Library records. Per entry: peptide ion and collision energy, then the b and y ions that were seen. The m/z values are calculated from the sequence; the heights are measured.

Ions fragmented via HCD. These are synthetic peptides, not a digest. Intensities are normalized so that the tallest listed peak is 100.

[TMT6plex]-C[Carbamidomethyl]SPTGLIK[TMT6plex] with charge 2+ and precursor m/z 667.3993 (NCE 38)
376.276 100 y1
390.201 89 b1
477.233 64 b2
489.360 44 y2
602.444 10 y3
659.465 21 y4
675.333 10 b4
732.355 28 b5
760.513 11 y5
845.439 45 b6
857.566 59 y6
944.598 31 y7
958.523 23 b7

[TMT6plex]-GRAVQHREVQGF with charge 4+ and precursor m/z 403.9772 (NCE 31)
166.086 60 y1
223.108 23 y2
345.544 8 b7+++
371.232 5 b5++
388.558 56 b8+++
421.581 41 b9+++
439.762 3 b6++
464.267 93 b10+++
483.274 100 b11+++
582.333 5 b8++
631.868 4 b9++

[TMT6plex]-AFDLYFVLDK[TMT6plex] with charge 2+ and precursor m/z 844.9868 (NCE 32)
301.207 30 b1
376.276 100 y1
448.276 14 b2
491.303 25 y2
563.303 100 b3
604.387 34 y3
676.387 33 b4
703.455 22 y4
839.450 42 b5
850.524 31 y5
986.518 35 b6
1013.587 25 y6
1085.587 29 b7
1126.671 42 y7
1198.671 13 b8
1241.698 11 y8
1313.698 40 b9
1388.766 13 y9

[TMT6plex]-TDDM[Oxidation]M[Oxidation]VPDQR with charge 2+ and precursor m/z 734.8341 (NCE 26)
175.119 1 y1
303.178 100 y2
331.218 2 b1
446.245 10 b2
515.257 7 y4
561.272 19 b3
908.396 13 y7
954.411 10 b6
1023.423 6 y8
1166.491 64 b8
1294.549 1 b9

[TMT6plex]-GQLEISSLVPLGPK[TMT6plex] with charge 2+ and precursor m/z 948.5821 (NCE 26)
287.192 1 b1
376.276 2 y1
415.250 4 b2
473.328 15 y2
528.334 5 b3
530.350 23 y3
657.377 13 b4
740.487 100 y5
770.461 14 b5
839.555 13 y6
857.493 7 b6
944.525 6 b7
952.639 4 y7
1057.609 18 b8
1126.703 10 y9
1156.677 70 b9
1239.787 6 y10
1366.814 9 b11
1368.830 4 y11
1423.836 5 b12
1481.914 2 y12

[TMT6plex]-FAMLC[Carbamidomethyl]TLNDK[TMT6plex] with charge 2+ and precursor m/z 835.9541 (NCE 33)
376.276 100 y1
377.239 39 b1
448.276 37 b2
491.303 12 y2
579.316 40 b3
605.346 19 y3
692.400 26 b4
718.430 11 y4
819.477 16 y5
852.431 13 b5
953.479 8 b6
979.508 20 y6
1066.563 7 b7
1092.592 13 y7
1180.606 4 b8
1223.633 11 y8
1294.670 12 y9
1295.633 25 b9

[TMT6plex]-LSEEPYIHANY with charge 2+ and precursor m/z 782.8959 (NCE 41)
182.081 1 y1
296.124 1 y2
343.254 26 b1
430.286 17 b2
504.220 4 y4
559.329 42 b3
599.819 1 b8++
688.371 100 b4
785.424 27 b5
948.488 47 b6
1061.572 12 b7

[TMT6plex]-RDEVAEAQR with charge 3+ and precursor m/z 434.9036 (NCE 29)
175.119 62 y1
251.153 75 b2++
315.674 75 b3++
374.215 50 y3
465.248 100 b6++
500.767 50 b7++
503.257 50 y4
564.796 62 b8++
574.294 100 y5
673.363 38 y6
802.405 25 y7

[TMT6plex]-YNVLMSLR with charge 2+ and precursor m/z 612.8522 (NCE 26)
175.119 79 y1
375.235 11 y3
393.234 29 b1
506.276 15 y4
507.276 17 b2
606.345 54 b3
619.360 21 y5
718.428 16 y6
719.429 83 b4
832.471 67 y7
850.469 83 b5
937.501 100 b6
1050.586 63 b7

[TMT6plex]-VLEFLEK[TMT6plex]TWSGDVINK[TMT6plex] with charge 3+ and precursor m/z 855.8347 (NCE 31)
329.239 56 b1
376.276 33 y1
442.323 45 b2
490.319 27 y2
571.365 25 b3
603.403 23 y3
659.413 38 b7++
702.471 58 y4
709.937 44 b8++
718.434 12 b4
802.976 45 b9++
803.472 69 y10++
817.498 9 y5
831.518 14 b5
846.492 58 b10++
867.993 23 y11++
874.520 28 y6
875.003 8 b11++
924.535 17 y12++
932.516 100 b12++
960.560 22 b6
961.552 55 y7
982.051 34 b13++
998.069 36 y13++
1038.593 27 b14++
1062.591 28 y14++
1095.614 22 b15++
1119.133 77 y15++
1147.631 23 y8
1248.679 22 y9